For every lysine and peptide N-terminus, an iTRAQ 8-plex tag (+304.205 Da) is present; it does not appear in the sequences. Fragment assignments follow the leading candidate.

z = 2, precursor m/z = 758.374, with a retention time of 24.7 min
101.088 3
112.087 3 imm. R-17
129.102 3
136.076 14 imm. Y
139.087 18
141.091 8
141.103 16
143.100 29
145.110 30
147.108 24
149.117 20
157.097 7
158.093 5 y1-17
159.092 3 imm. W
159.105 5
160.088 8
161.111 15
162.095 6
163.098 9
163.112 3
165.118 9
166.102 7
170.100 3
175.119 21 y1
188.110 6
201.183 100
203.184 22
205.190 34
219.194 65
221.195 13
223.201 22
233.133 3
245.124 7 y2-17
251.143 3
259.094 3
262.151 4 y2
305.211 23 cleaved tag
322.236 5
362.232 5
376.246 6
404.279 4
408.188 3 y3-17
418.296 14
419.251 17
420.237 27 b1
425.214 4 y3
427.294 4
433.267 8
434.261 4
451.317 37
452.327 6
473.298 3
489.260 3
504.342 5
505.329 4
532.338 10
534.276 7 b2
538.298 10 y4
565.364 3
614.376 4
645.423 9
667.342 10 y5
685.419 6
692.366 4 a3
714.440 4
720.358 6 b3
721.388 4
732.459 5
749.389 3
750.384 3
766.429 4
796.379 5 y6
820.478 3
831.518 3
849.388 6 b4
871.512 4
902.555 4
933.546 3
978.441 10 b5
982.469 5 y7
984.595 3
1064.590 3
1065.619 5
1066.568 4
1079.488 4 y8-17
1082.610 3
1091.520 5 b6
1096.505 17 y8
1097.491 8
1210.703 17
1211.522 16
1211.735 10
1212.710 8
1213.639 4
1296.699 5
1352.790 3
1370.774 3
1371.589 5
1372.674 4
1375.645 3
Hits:
1) DNWEELYSR (99%)
PTMs: only the fixed ones | Backbone bonds with an ion: 8 of 8 | Source protein: Aminopeptidase (A0A3Q1G8D2) | Position in protein: 849-857 | Taxon: Acanthochromis polyacanthus | Measured neutral mass: 1514.733 Da | Order not fixed by the main ion series: none

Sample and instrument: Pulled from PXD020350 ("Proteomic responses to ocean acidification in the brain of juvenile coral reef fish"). Taxon: Acanthochromis polyacanthus. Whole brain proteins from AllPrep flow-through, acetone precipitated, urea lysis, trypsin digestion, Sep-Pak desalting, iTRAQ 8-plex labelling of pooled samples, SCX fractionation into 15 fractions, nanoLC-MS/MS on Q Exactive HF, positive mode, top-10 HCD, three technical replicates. Experimental condition: material: whole brain; time: juvenile, 5 weeks old; extract: protein, tryptic peptides, SCX fractionated; mixed channels: control and elevated CO2 (short-term, long-term, inter-generational) for sensitive and tolerant parental phenotypes. Peptides were generated by digestion with trypsin. Measurements were performed with Q Exactive HF as the instrument.